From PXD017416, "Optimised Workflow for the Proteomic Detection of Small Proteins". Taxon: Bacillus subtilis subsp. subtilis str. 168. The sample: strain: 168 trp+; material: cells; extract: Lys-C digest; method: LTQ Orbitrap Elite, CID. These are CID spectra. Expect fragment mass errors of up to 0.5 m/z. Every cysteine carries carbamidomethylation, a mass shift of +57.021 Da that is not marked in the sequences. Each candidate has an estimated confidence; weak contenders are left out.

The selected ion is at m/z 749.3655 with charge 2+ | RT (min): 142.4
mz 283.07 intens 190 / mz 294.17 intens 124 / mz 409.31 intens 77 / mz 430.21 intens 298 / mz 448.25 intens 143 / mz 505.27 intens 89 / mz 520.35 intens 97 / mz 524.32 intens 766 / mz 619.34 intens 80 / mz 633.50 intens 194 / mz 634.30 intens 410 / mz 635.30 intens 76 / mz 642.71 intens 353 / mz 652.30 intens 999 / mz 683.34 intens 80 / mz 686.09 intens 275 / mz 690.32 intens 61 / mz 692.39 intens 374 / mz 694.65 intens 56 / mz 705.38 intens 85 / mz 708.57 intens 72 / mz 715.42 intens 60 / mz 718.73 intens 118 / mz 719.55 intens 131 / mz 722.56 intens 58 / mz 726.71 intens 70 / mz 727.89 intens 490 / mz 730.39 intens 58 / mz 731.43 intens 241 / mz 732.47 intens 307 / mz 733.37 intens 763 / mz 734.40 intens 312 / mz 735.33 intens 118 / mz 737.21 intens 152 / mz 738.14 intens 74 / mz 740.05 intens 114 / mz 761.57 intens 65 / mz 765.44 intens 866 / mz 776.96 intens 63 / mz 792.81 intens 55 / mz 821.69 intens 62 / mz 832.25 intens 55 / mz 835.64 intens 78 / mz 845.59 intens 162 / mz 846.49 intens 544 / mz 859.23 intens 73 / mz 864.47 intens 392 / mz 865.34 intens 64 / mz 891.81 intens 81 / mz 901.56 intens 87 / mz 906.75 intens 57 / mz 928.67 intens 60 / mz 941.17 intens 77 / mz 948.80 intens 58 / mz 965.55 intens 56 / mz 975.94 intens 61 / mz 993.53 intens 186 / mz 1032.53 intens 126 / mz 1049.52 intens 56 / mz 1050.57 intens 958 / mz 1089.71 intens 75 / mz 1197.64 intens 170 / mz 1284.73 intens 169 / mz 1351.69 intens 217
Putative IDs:
* (+43.01)-AVSFGEVLQDDFK, probability 90%
Mods: carbamylation on the N-terminus; Molecular formula: C67H100N16O23; Calculated mass: 1496.7147 Da; Mass error: +1.1 ppm; Bonds covered: 12 of 12; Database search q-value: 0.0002; Organism: Bacillus subtilis
Interpreted peaks: 283.07 [b3-18]; 294.17 [y2]; 409.31 [y3]; 430.21 [b4-18]; 448.25 [b4]; 505.27 [b5]; 524.32 [y4]; 634.30 [b6]; 642.71 [y11^2]; 652.30 [y5]; 692.39 [y12^2]; 705.38 [a7]; 715.42 [b7-18]; 733.37 [b7]; 734.40 [b7 M+1]; 765.44 [y6]; 846.49 [b8]; 864.47 [y7]; 865.34 [y7 M+1]; 993.53 [y8]; 1032.53 [y9-18]; 1050.57 [y9]; 1089.71 [b10]; 1197.64 [y10]; 1284.73 [y11]; 1351.69 [b12]